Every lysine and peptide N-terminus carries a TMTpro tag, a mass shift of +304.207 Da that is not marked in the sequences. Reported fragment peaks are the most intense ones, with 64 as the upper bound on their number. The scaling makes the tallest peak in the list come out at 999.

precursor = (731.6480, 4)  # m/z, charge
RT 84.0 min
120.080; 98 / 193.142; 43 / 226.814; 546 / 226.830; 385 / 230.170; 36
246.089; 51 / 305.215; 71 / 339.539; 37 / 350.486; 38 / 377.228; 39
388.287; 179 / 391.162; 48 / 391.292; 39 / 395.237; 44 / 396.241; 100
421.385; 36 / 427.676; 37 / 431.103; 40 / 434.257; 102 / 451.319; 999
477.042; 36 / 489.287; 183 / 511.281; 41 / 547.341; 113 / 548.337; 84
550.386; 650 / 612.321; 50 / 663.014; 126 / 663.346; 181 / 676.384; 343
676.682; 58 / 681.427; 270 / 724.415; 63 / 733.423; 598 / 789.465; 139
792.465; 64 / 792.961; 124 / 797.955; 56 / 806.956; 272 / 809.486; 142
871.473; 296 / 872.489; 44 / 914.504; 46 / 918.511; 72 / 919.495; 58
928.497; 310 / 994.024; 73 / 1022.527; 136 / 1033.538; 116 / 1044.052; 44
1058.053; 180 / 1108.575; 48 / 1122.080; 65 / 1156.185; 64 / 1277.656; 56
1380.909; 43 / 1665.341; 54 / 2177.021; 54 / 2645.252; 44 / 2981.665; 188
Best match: EIELEDKFENMGAQMVK
Estimated confidence: 99%
Close rivals: nothing close
Modifications: only the fixed ones; Chemical formula: C110[13C]21H214N24[15N]6O39S2; Error: -0.8 ppm; Backbone bonds with an ion: 16 of 16; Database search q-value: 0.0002; Order not shown by the fragments: none
Fragment ions:
  451.319 y1
  550.386 y2
  681.427 y3
  809.486 y4
  434.257 b1
  547.341 b2
  676.384 b3
  789.465 b4
  918.511 b5
  1033.538 b6
  733.423 b7(2+)
  806.956 b8(2+)
  871.473 b9(2+)
  928.497 b10(2+)
  994.024 b11(2+)
  1022.527 b12(2+)
  1058.053 b13(2+)
  1122.080 b14(2+)
  792.465 y4-NH3
  724.415 b7-H2O(2+)
  797.955 b8-H2O(2+)
  919.495 b10-H2O(2+)
  246.089 internal NM
  391.162 internal FEN
  548.337 internal DK
  120.080 Imm-F
  305.215 intact tag

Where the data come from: Peptides were produced with trypsin as the protease. What were the spectra measured on? Orbitrap Fusion Lumos.